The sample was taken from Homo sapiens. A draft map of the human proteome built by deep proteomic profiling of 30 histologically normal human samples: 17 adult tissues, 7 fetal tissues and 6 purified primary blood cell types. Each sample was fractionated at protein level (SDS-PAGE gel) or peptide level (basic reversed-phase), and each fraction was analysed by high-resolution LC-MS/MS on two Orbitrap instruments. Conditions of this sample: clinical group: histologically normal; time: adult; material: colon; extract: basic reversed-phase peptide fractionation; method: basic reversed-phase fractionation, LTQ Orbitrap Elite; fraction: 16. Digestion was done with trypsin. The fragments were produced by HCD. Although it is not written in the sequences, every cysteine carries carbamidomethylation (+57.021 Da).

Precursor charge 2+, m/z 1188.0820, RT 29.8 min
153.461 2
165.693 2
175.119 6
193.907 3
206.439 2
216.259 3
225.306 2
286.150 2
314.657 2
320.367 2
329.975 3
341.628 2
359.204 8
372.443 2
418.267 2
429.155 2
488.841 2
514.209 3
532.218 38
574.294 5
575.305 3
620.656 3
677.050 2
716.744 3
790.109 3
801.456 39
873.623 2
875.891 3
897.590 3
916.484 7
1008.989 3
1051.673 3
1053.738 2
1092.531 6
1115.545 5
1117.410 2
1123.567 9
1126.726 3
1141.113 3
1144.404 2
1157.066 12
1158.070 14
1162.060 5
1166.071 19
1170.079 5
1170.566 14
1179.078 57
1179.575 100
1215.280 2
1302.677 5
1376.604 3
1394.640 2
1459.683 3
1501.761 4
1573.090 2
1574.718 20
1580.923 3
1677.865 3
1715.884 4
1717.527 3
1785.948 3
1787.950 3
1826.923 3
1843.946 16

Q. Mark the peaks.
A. 175.119 -> y1 | 359.204 -> y3 | 574.294 -> y6 | 801.456 -> y8 | 916.484 -> y9 | 1501.761 -> y14 | 1715.884 -> y16 | 1843.946 -> y17 | 1123.567 -> y20++ | 286.150 -> b2 | 532.218 -> b4 | 1459.683 -> b12 | 1574.718 -> b13 | 1008.989 -> b18++ | 1826.923 -> y17-NH3 | 514.209 -> b4-H2O | 1179.078 -> precursor-H2O++ | 1179.575 -> precursor-NH3++

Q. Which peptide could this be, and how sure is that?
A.
- ERMDQITAQKEEDKVGGTPSR - very high, 99%

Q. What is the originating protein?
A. Synaptopodin-2 (SYNPO2, Q9UMS6), residues 500 to 520.

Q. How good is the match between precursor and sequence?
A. The computed m/z is 1188.0846; the error is therefore -2.2 ppm.